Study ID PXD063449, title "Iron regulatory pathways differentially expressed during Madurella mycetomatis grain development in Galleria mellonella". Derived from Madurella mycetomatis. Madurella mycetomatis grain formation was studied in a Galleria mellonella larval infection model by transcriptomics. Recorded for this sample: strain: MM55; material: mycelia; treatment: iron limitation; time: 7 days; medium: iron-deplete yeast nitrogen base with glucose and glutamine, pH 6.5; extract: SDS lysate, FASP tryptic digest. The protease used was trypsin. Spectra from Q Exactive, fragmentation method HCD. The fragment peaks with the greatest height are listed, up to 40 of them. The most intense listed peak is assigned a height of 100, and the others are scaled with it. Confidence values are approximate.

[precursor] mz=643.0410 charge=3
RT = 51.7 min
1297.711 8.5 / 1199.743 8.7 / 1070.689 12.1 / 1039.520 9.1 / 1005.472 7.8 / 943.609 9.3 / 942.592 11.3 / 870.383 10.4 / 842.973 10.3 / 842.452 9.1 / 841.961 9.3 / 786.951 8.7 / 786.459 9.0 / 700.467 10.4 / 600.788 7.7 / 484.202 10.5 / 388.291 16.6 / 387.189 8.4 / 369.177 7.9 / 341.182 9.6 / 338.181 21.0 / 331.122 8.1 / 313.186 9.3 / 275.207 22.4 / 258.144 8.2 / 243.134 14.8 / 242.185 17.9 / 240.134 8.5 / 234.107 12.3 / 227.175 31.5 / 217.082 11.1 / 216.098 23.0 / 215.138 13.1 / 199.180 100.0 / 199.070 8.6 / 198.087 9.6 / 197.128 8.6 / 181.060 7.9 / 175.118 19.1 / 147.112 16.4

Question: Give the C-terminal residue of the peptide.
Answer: Lysine, written K.

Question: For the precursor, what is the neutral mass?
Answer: Result 1926.101 Da; calc: (m/z − 1.00728) × 3.

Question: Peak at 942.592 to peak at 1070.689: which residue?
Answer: Here the gap is 128.097, a match for lysine (K) with its residue mass of 128.095.

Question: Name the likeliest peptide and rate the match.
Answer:
1) LIESGLDEKEIQAILKK, probability 0.99

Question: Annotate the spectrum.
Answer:
mz,ion
147.112,y1 +K
275.207,y2 +K
388.291,y3 +L
700.467,y6 +QAI
942.592,y8 +EI
1070.689,y9 +K
1199.743,y10 +E
786.459,y14^2+
227.175,b2 +LI
841.961,y15-H2O^2+
842.452,y15-NH3^2+
199.180,a2
199.070,int. ES-H2O
215.138,int. IE-CO
217.082,int. ES
240.134,int. EK-H2O
242.185,int. LK
243.134,int. IE
258.144,int. EK
313.186,int. IQA
369.177,int. EKE-H2O
387.189,int. EKE